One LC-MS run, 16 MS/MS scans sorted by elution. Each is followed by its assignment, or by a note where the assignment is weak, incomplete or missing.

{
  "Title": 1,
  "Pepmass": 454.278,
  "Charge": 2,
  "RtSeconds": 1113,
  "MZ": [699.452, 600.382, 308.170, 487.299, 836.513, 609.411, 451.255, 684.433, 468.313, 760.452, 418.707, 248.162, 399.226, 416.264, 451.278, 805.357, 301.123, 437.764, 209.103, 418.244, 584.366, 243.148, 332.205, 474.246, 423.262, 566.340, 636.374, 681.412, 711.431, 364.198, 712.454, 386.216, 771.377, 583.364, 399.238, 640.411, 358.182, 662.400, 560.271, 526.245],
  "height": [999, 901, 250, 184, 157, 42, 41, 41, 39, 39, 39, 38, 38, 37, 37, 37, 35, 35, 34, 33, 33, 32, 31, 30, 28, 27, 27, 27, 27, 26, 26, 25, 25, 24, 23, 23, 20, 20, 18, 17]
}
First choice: AHVIALQR (very strong, 99%)
Fragment assignments:
m/z 416.264: y(3)
m/z 487.299: y(4)
m/z 600.382: y(5)
m/z 699.452: y(6)
m/z 836.513: y(7)
m/z 209.103: b(2)
m/z 308.170: b(3)
m/z 399.238: y(3)-NH3
m/z 583.364: y(5)-NH3

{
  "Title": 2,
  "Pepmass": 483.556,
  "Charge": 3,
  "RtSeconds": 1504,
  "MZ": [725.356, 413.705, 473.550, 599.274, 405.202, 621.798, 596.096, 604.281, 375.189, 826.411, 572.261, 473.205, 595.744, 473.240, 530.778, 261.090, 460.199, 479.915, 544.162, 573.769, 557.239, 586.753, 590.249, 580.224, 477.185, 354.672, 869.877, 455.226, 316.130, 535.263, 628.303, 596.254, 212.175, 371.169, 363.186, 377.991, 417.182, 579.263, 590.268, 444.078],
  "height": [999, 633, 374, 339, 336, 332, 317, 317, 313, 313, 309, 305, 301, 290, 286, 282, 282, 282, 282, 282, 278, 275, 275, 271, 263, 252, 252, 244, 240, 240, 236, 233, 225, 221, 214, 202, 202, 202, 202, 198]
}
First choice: GMEGFTTPETHNK (strong, 90%)
Fragment assignments:
m/z 628.303: y(5)
m/z 725.356: y(6)
m/z 363.186: y(6)^2+
m/z 826.411: y(7)
m/z 413.705: y(7)^2+
m/z 354.672: y(6)-NH3^2+
m/z 455.226: y(8)-H2O^2+
m/z 621.798: y(11)-H2O^2+

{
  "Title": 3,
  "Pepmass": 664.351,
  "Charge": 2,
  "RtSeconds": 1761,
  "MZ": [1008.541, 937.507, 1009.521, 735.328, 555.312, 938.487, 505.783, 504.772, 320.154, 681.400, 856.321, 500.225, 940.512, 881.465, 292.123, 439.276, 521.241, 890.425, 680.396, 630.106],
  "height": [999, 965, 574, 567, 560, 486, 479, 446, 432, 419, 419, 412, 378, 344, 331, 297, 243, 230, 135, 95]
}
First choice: GYVAGAELEYKK (strong, 90%)
Fragment assignments:
m/z 680.396: y(5)
m/z 937.507: y(8)
m/z 1008.541: y(9)
m/z 504.772: y(9)^2+
m/z 320.154: b(3)
m/z 890.425: b(9)

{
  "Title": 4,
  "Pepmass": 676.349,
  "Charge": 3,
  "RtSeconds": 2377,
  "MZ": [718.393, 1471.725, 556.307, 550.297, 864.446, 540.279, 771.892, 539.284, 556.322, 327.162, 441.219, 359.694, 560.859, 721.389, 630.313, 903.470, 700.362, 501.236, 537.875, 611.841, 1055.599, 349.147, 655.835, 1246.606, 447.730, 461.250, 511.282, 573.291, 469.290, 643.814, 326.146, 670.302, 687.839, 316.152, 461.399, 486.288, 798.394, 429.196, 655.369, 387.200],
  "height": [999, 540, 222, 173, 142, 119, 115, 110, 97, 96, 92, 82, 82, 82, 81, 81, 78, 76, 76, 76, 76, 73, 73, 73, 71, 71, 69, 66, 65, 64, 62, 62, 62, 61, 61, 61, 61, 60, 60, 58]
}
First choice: VSNIAAPQTGGQGQPAGGAFAK (strong, 90%)
Fragment assignments:
m/z 550.297: y(6)
m/z 718.393: y(8)
m/z 359.694: y(8)^2+
m/z 903.470: y(10)
m/z 573.291: y(13)^2+
m/z 1246.606: y(14)
m/z 687.839: y(15)^2+
m/z 1471.725: y(16)
m/z 771.892: y(17)^2+
m/z 556.307: b(6)
m/z 798.394: y(18)-H2O^2+
m/z 539.284: b(6)-NH3
m/z 864.446: b(9)-H2O

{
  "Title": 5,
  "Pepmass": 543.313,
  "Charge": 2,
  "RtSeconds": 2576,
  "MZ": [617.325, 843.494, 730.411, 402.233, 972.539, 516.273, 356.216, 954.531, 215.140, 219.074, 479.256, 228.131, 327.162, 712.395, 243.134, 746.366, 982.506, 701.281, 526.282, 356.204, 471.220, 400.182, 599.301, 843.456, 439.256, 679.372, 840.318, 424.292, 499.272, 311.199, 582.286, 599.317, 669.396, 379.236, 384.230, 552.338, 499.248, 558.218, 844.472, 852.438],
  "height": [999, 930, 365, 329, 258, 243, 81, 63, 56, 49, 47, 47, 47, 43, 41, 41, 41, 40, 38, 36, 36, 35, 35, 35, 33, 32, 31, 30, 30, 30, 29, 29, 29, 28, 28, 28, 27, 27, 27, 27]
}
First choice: IELITNPSAK (very strong, 99%)
Fragment assignments:
m/z 402.233: y(4)
m/z 516.273: y(5)
m/z 617.325: y(6)
m/z 730.411: y(7)
m/z 843.494: y(8)
m/z 972.539: y(9)
m/z 243.134: b(2)
m/z 356.216: b(3)
m/z 384.230: y(4)-H2O
m/z 499.248: y(5)-NH3
m/z 599.317: y(6)-H2O
m/z 712.395: y(7)-H2O
m/z 954.531: y(9)-H2O
m/z 552.338: b(5)-H2O
m/z 215.140: a(2)
m/z 400.182: int(TNPS)

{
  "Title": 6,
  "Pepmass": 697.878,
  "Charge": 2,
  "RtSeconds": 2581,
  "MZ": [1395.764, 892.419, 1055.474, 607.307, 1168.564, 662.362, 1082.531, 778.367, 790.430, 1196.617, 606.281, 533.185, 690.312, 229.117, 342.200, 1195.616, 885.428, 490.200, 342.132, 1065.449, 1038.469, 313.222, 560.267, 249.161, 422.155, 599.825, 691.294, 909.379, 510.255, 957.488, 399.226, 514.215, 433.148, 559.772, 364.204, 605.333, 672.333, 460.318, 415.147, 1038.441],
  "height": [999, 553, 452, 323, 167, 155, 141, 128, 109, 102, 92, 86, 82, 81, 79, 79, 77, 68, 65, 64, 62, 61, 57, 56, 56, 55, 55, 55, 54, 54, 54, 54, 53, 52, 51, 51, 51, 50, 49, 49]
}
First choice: AKLEYENSLSLK (strong, 90%)
Fragment assignments:
m/z 460.318: y(4)
m/z 790.430: y(7)
m/z 1082.531: y(9)
m/z 1195.616: y(10)
m/z 662.362: y(11)^2+
m/z 313.222: b(3)
m/z 605.333: b(5)
m/z 559.772: b(10)-NH3^2+
m/z 1196.617: y(10) 13C
Likely also present: DILYNGNPAYEK, charge 2, m/z 698.84; its peaks: b(2) 229.117, b(3) 342.200, y(4) 510.255, y(5) 607.307, y(7) 778.367, y(8) 892.419, y(9) 1055.474, y(10) 1168.564

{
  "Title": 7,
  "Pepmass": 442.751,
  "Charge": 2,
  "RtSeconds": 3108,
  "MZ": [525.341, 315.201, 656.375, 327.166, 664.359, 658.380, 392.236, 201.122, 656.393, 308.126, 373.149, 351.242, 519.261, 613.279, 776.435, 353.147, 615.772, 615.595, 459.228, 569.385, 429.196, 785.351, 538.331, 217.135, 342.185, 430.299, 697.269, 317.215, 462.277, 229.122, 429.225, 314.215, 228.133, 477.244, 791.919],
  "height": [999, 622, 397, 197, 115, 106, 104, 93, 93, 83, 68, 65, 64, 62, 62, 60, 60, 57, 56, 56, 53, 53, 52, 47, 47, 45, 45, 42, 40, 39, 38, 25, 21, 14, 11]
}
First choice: DLMPIPAK (strong, 90%)
Fragment assignments:
m/z 315.201: y(3)
m/z 525.341: y(5)
m/z 656.375: y(6)
m/z 229.122: b(2)
m/z 201.122: a(2)
m/z 342.185: int(LMP)

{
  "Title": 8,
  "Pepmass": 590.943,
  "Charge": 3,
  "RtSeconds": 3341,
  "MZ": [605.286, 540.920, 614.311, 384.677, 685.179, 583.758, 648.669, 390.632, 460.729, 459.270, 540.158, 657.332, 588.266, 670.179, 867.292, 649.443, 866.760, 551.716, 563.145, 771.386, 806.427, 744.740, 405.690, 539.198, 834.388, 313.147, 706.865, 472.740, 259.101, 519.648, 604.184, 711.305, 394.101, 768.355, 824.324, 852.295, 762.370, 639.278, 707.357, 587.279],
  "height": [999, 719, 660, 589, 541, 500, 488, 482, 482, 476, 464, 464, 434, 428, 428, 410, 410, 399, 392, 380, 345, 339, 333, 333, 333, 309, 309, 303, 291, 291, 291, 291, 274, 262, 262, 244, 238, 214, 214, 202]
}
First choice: NDEVSPWHEAFVNAR (strong, 90%)
Fragment assignments:
m/z 459.270: y(4)
m/z 806.427: y(7)
m/z 657.332: y(11)^2+
m/z 706.865: y(12)^2+
m/z 771.386: y(13)^2+
m/z 762.370: y(13)-H2O^2+
m/z 768.355: int(PWHEAF)

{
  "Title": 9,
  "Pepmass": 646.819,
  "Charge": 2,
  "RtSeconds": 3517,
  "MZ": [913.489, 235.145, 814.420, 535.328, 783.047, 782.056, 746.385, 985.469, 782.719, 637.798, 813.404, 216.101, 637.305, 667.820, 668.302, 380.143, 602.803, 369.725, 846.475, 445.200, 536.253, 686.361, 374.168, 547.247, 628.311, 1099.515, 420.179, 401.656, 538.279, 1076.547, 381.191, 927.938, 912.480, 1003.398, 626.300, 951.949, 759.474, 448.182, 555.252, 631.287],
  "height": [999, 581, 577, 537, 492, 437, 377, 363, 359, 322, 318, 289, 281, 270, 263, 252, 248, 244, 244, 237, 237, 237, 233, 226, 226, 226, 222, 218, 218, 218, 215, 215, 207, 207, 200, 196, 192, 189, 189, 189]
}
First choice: GFQDVVWNAEK (weak, 60%)
Fragment assignments:
m/z 746.385: y(6)
m/z 448.182: b(4)
m/z 547.247: b(5)
m/z 536.253: y(9)-NH3^2+
m/z 628.311: b(6)-H2O

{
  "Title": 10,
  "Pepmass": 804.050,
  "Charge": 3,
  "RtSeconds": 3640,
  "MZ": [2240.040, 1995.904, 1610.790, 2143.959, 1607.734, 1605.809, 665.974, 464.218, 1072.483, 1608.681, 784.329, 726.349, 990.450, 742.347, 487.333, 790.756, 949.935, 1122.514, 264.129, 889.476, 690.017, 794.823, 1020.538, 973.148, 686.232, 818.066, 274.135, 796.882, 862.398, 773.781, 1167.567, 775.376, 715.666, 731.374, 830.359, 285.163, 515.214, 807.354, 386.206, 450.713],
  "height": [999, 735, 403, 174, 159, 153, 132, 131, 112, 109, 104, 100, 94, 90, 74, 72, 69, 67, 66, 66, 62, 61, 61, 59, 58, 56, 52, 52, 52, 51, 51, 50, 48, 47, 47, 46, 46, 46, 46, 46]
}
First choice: AVPFPNNEQM(ox)VYDTGEDLKAR (strong, 90%)
Fragment assignments:
m/z 487.333: y(4)
m/z 889.476: y(8)
m/z 1167.567: y(10)
m/z 949.935: y(16)^2+
m/z 1995.904: y(17)
m/z 2240.040: y(19)
m/z 386.206: y(7)-NH3^2+

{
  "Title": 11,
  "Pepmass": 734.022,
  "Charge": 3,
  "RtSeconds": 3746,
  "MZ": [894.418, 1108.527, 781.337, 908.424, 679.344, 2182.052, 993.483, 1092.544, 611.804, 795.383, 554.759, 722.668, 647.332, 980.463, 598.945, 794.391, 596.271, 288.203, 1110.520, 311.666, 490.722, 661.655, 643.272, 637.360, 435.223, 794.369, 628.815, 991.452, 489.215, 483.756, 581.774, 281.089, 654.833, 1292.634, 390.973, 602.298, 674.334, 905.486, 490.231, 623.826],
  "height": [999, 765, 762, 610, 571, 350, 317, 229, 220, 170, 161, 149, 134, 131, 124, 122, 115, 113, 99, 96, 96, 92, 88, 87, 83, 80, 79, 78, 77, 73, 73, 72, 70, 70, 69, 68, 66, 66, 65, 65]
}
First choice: KEESSGYIVDLANDGNGYIR (very strong, 99%)
Fragment assignments:
m/z 288.203: y(2)
m/z 311.666: y(5)^2+
m/z 679.344: y(6)
m/z 794.369: y(7)
m/z 908.424: y(8)
m/z 490.231: y(9)^2+
m/z 1092.544: y(10)
m/z 781.337: b(7)
m/z 894.418: b(8)
m/z 993.483: b(9)
m/z 1108.527: b(10)
m/z 554.759: b(10)^2+
m/z 1292.634: b(12)
m/z 602.298: b(11)-H2O^2+

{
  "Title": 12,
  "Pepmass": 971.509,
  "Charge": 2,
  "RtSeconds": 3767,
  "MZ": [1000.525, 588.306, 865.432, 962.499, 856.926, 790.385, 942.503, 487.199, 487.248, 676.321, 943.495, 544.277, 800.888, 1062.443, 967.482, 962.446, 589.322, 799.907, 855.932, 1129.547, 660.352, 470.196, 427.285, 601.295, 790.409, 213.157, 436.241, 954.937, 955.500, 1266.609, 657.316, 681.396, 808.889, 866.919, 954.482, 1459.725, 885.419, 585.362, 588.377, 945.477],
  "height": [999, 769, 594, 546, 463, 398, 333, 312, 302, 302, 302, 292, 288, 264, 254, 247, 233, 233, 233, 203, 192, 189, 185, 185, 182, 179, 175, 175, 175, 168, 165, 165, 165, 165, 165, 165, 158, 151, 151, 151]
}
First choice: IVITGTNNEPLMAGQDLR (weak, 45%); or IVITGTNNEPLMAGQDIR (weak, 45%)
These differ only by I and L, which have the same mass.
Fragment assignments under the best match:
m/z 588.306: y(5)
m/z 790.385: y(7)
m/z 1000.525: y(9)
m/z 1129.547: y(10)
m/z 808.889: y(15)^2+
m/z 865.432: y(16)^2+
m/z 213.157: b(2)
m/z 427.285: b(4)
m/z 585.362: b(6)
m/z 942.503: b(9)
m/z 856.926: y(16)-NH3^2+
m/z 681.396: b(7)-H2O
m/z 962.499: p-H2O^2+

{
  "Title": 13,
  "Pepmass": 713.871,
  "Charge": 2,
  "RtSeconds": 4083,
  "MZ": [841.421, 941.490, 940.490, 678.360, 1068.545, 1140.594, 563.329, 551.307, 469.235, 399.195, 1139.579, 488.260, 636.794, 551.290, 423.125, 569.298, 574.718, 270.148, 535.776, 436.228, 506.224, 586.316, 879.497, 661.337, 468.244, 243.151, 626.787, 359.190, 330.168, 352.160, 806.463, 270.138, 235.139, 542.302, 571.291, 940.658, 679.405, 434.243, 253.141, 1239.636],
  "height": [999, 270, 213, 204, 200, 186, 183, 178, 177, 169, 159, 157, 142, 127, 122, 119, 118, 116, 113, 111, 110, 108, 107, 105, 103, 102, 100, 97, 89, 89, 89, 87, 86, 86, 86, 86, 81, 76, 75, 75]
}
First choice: STVAQVYDFIQR (very strong, 99%)
Fragment assignments:
m/z 563.329: y(4)
m/z 678.360: y(5)
m/z 841.421: y(6)
m/z 940.490: y(7)
m/z 1068.545: y(8)
m/z 1139.579: y(9)
m/z 359.190: b(4)
m/z 586.316: b(6)
m/z 661.337: y(5)-NH3
m/z 270.148: b(3)-H2O
m/z 469.235: b(5)-H2O
m/z 569.298: b(6)-NH3
m/z 506.224: int(QVYD)

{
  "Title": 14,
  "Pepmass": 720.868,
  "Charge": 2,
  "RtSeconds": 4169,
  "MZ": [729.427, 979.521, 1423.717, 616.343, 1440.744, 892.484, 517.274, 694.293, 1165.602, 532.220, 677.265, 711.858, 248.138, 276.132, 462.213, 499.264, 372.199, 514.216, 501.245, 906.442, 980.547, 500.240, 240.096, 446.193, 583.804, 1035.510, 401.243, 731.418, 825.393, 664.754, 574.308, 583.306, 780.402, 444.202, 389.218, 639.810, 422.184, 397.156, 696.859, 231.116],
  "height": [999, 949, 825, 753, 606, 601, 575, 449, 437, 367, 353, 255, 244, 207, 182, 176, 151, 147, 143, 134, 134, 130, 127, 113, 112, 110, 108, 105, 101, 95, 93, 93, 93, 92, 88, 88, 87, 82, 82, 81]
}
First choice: QFWSYLVQQNK (very strong, 99%)
Fragment assignments:
m/z 389.218: y(3)
m/z 517.274: y(4)
m/z 616.343: y(5)
m/z 729.427: y(6)
m/z 892.484: y(7)
m/z 979.521: y(8)
m/z 1165.602: y(9)
m/z 583.306: y(9)^2+
m/z 276.132: b(2)
m/z 462.213: b(3)
m/z 825.393: b(6)
m/z 499.264: y(4)-H2O
m/z 444.202: b(3)-H2O
m/z 532.220: b(4)-NH3
m/z 694.293: b(5)-H2O
m/z 248.138: a(2)
m/z 711.858: p-H2O^2+
m/z 583.804: y(9)^2+ 13C

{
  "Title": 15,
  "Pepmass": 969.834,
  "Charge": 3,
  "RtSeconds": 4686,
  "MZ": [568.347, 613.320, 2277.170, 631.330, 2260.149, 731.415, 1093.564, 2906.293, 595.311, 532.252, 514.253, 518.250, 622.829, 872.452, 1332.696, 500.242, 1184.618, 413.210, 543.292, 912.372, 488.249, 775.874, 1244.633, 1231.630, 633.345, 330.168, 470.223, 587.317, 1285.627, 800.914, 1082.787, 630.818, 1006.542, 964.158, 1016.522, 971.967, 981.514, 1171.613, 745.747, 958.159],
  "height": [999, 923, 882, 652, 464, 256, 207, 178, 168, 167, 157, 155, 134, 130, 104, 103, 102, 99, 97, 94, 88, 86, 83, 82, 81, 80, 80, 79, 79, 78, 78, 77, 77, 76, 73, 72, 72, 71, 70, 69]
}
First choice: LTDTTVPAFNIAIASNNASFQYPNLPK (strong, 90%)
Fragment assignments:
m/z 568.347: y(5)
m/z 731.415: y(6)
m/z 1006.542: y(8)
m/z 1093.564: y(9)
m/z 775.874: y(14)^2+
m/z 981.514: y(18)^2+
m/z 2277.170: y(21)
m/z 330.168: b(3)
m/z 532.252: b(5)
m/z 631.330: b(6)
m/z 1244.633: b(12)
m/z 630.818: y(11)-H2O^2+
m/z 2260.149: y(21)-NH3
m/z 413.210: b(4)-H2O
m/z 514.253: b(5)-H2O
m/z 613.320: b(6)-H2O
m/z 964.158: p-NH3^3+
m/z 488.249: int(YPNL)
m/z 543.292: int(PAFNI)

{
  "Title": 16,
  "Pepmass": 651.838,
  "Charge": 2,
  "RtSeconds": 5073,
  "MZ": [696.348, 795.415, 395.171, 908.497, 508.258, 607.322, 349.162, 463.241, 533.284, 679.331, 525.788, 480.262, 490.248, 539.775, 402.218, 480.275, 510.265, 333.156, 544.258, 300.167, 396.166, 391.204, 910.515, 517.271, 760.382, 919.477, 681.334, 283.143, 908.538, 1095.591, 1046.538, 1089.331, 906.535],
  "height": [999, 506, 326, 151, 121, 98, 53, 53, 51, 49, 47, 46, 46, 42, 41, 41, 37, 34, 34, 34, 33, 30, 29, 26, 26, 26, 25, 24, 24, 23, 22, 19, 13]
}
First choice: (pyro)-QPWLVYNLMR (strong, 90%)
Fragment assignments:
m/z 533.284: y(4)
m/z 696.348: y(5)
m/z 795.415: y(6)
m/z 908.497: y(7)
m/z 395.171: b(3)
m/z 508.258: b(4)
m/z 607.322: b(5)
m/z 402.218: y(3)-NH3
m/z 490.248: b(4)-H2O
m/z 480.262: a(4)
m/z 300.167: int(WL)

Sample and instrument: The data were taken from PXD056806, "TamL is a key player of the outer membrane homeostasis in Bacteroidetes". The sample material stems from Flavobacterium johnsoniae. The digest was prepared with trypsin. Data acquired on timsTOF Pro.